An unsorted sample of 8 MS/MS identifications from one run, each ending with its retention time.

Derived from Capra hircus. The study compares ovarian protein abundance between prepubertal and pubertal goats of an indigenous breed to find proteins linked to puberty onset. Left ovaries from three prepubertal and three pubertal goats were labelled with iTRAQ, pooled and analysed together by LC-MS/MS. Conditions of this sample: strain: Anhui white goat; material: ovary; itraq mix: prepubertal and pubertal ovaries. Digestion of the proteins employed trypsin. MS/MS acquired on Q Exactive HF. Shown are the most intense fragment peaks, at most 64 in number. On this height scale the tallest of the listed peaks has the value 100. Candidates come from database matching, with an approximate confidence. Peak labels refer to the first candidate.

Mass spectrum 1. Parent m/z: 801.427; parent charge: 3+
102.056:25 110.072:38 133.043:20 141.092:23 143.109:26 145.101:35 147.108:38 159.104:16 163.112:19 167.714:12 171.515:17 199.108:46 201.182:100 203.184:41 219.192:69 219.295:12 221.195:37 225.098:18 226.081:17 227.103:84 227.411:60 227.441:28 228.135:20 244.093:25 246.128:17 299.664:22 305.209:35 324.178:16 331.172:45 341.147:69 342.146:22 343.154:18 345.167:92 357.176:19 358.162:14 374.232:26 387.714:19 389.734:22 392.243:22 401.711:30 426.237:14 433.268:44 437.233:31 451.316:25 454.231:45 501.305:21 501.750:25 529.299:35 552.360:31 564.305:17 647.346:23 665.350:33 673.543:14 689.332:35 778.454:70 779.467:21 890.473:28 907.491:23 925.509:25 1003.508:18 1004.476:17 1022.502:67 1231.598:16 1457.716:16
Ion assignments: 102.056 -> E immonium; 305.209 -> tag ion; 389.734 -> y4 2+; 433.268 -> b1; 451.316 -> y1; 552.360 -> y2; 564.305 -> b2; 647.346 -> b3-H2O; 665.350 -> b3; 778.454 -> b4; 890.473 -> b5-NH3; 907.491 -> b5; 925.509 -> y5; 1004.476 -> b6-H2O; 1022.502 -> b6; 1231.598 -> b8-H2O
Suggested sequence: [iTRAQ8plex]-QMTIEDLNEVFPETK[iTRAQ8plex] (confidence 0.99)
Eluted at 51.5 min

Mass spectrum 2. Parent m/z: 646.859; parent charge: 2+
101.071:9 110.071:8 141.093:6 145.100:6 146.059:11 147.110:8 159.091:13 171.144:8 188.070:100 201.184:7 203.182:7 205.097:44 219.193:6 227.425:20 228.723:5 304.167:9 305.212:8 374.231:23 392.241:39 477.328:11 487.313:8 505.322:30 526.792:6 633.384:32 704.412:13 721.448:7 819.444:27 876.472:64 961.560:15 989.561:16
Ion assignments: 101.071 -> Q immonium; 159.091 -> W immonium; 205.097 -> y1; 304.167 -> y2; 305.212 -> tag ion; 392.241 -> b1; 477.328 -> a2; 487.313 -> b2-H2O; 505.322 -> b2; 633.384 -> b3; 704.412 -> b4; 819.444 -> b5; 876.472 -> b6; 961.560 -> a7; 989.561 -> b7
Suggested sequence: [iTRAQ8plex]-SIQADGLVW (confidence 0.99)
Eluted at 53.6 min

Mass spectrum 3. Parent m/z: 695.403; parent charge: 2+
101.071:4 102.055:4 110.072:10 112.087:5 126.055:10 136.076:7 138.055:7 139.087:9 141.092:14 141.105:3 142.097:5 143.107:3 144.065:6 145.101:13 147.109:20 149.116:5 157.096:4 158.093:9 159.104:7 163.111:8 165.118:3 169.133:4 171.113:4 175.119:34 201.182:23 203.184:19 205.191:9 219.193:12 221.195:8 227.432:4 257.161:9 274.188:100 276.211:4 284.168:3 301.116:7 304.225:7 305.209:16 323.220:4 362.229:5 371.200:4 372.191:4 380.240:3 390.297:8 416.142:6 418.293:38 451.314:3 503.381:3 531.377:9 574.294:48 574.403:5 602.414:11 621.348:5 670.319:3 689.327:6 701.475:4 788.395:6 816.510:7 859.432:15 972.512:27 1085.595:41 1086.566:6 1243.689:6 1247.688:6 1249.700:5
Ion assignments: 101.071 -> Q immonium; 112.087 -> R-NH3 immonium; 158.093 -> y1-NH3; 171.113 -> internal AV; 175.119 -> y1; 257.161 -> y2-NH3; 274.188 -> y2; 301.116 -> internal N[Deamidated]GQ; 371.200 -> y3-H2O; 372.191 -> y3-NH3; 390.297 -> a1; 416.142 -> internal N[Deamidated]GQD; 418.293 -> b1; 503.381 -> a2; 531.377 -> b2; 574.294 -> y5; 602.414 -> b3; 689.327 -> y6; 701.475 -> b4; 788.395 -> y7; 816.510 -> b5; 859.432 -> y8; 972.512 -> y9
Suggested sequence: [iTRAQ8plex]-ILAVN[Deamidated]GQDVR (confidence 0.99)
Eluted at 40.1 min

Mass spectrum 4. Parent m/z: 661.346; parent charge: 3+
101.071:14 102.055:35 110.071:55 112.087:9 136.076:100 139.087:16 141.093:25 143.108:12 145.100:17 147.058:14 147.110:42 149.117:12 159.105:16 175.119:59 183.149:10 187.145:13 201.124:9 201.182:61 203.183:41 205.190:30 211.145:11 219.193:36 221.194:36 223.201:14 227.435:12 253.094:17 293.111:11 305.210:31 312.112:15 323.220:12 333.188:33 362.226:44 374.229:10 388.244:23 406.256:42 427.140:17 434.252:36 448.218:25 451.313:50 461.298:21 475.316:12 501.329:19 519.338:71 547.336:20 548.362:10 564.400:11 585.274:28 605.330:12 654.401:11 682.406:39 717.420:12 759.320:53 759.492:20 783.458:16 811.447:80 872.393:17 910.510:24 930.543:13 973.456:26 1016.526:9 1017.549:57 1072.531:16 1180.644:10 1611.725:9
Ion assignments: 102.055 -> E immonium; 110.071 -> H immonium; 112.087 -> R-NH3 immonium; 136.076 -> Y immonium; 175.119 -> y1; 201.124 -> internal VT; 253.094 -> internal HD; 293.111 -> internal YE; 305.210 -> tag ion; 312.112 -> internal C[Propionamide]H; 333.188 -> y3; 406.256 -> b1; 427.140 -> internal C[Propionamide]HD; 448.218 -> y4; 501.329 -> b2-H2O; 519.338 -> b2; 585.274 -> y5; 654.401 -> a3; 682.406 -> b3; 759.320 -> y6; 783.458 -> a4; 811.447 -> b4; 872.393 -> y7; 910.510 -> b5; 973.456 -> y8; 1072.531 -> y9
Suggested sequence: [iTRAQ8plex]-TLYEVVTIC[Propionamide]HDASR (confidence 0.90)
Eluted at 45.1 min

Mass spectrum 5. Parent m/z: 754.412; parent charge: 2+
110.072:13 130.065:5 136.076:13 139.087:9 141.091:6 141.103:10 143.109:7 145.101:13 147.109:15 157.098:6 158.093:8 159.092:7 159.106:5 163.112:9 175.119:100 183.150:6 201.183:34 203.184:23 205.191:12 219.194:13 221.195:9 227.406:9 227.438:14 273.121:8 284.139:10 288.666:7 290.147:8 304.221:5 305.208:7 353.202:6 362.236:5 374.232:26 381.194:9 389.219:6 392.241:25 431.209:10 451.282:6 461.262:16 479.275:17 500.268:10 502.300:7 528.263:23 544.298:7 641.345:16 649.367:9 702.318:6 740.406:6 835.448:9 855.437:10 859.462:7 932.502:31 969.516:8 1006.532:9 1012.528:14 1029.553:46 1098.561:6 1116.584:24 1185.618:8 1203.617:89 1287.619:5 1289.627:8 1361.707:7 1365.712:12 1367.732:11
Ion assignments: 158.093 -> y1-NH3; 159.092 -> W immonium; 175.119 -> y1; 273.121 -> y2-NH3; 284.139 -> internal PW; 290.147 -> y2; 381.194 -> internal PPW; 389.219 -> y3; 392.241 -> b1; 431.209 -> internal PWF; 451.282 -> a2; 461.262 -> b2-H2O; 479.275 -> b2; 502.300 -> y4; 528.263 -> internal PPWF; 641.345 -> internal PPWFI; 649.367 -> y5; 835.448 -> y6; 859.462 -> b5; 932.502 -> y7; 1006.532 -> b6; 1012.528 -> y8-NH3; 1029.553 -> y8; 1116.584 -> y9
Suggested sequence: [iTRAQ8plex]-SSPPWFIVDR (confidence 0.99)
Eluted at 49.4 min

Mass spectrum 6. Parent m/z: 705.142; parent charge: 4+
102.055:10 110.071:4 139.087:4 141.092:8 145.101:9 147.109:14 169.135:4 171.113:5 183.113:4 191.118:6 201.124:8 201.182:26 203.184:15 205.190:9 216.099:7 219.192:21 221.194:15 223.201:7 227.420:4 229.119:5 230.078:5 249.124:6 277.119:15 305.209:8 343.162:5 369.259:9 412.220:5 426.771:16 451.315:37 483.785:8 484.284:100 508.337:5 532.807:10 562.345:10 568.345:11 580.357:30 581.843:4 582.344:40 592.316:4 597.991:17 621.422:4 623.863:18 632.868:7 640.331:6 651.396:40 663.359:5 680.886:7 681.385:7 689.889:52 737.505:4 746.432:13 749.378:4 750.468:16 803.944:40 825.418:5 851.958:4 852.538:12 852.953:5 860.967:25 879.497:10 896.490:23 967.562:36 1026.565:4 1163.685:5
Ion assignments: 102.055 -> E immonium; 171.113 -> internal VA; 183.113 -> internal VT-H2O; 201.124 -> internal VT; 216.099 -> internal TN; 229.119 -> internal LN[Deamidated]; 230.078 -> internal N[Deamidated]N; 249.124 -> internal FE-CO; 277.119 -> internal FE; 305.209 -> tag ion; 343.162 -> internal NLN[Deamidated]; 369.259 -> b1 2+; 412.220 -> internal PVTN; 426.771 -> b2 2+; 451.315 -> y1; 484.284 -> b3 2+; 532.807 -> b4 2+; 562.345 -> y2-H2O; 580.357 -> y2; 582.344 -> b5 2+; 623.863 -> b6-H2O 2+; 632.868 -> b6 2+; 640.331 -> internal PVTNLN[Deamidated]; 651.396 -> y3; 680.886 -> b7-H2O 2+; 681.385 -> b7-H2O 2+ isotope; 689.889 -> b7 2+; 737.505 -> b1; 746.432 -> b8 2+; 750.468 -> y4; 803.944 -> b9 2+; 851.958 -> b10-H2O 2+; 852.538 -> b2; 860.967 -> b10 2+; 879.497 -> y5; 896.490 -> b11 2+; 967.562 -> b3; 1026.565 -> y6; 1163.685 -> b5
Suggested sequence: [iTRAQ8plex]-K[iTRAQ8plex]DDPVTNLN[Deamidated]NAFEVAEK[iTRAQ8plex] (confidence 0.95)
Eluted at 44.8 min

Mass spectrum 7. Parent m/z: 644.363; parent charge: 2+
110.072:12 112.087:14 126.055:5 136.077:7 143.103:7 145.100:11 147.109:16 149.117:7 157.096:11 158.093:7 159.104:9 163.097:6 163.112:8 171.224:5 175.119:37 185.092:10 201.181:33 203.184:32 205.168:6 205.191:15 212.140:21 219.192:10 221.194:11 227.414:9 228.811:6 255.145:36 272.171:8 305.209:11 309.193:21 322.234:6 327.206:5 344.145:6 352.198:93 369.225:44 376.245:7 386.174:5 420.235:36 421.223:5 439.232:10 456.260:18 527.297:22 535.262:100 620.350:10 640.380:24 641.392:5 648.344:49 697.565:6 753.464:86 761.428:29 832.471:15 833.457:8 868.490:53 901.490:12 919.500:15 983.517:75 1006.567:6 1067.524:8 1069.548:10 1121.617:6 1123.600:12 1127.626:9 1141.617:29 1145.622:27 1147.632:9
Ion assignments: 112.087 -> R-NH3 immonium; 157.096 -> internal SP-CO; 158.093 -> y1-NH3; 175.119 -> y1; 185.092 -> internal SP; 255.145 -> y2-NH3; 272.171 -> y2; 352.198 -> y3-NH3; 369.225 -> y3; 420.235 -> b1; 439.232 -> y4-NH3; 456.260 -> y4; 527.297 -> y5; 535.262 -> b2; 620.350 -> a3; 640.380 -> y6; 648.344 -> b3; 753.464 -> y7; 761.428 -> b4; 832.471 -> b5; 868.490 -> y8; 901.490 -> b6-H2O; 919.500 -> b6
Suggested sequence: [iTRAQ8plex]-DDILASPPR (confidence 0.99)
Eluted at 34.3 min

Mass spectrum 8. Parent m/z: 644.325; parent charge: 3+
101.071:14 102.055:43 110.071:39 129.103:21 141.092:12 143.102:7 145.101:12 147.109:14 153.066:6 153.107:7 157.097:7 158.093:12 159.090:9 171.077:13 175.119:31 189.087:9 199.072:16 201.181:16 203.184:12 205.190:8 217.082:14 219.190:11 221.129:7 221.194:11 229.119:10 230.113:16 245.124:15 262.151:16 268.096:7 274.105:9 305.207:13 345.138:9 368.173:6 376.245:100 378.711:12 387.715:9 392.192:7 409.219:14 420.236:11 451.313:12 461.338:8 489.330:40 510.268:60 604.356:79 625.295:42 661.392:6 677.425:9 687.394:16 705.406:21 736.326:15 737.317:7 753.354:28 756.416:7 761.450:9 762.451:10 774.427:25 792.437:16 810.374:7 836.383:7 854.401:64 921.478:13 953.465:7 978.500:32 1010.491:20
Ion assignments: 101.071 -> Q immonium; 102.055 -> E immonium; 129.103 -> internal GV-CO; 157.097 -> internal GV; 158.093 -> y1-NH3; 171.077 -> internal TS-H2O; 175.119 -> y1; 189.087 -> internal TS; 199.072 -> internal DT-H2O; 217.082 -> internal DT; 229.119 -> internal LD; 230.113 -> internal TQ; 245.124 -> y2-NH3; 262.151 -> y2; 274.105 -> internal SEG; 345.138 -> internal TQD; 368.173 -> y6-H2O 2+; 376.245 -> b1; 392.192 -> y3-NH3; 409.219 -> y3; 461.338 -> a2; 489.330 -> b2; 510.268 -> y4; 604.356 -> b3; 625.295 -> y5; 687.394 -> b4-H2O; 705.406 -> b4; 736.326 -> y6-NH3; 753.354 -> y6; 774.427 -> b5-H2O; 792.437 -> b5; 836.383 -> y7-H2O; 854.401 -> y7; 921.478 -> b6; 953.465 -> y8; 978.500 -> b7; 1010.491 -> y9
Suggested sequence: [iTRAQ8plex]-ALDTSEGVTQDTFSR (confidence 0.99)
Eluted at 36.9 min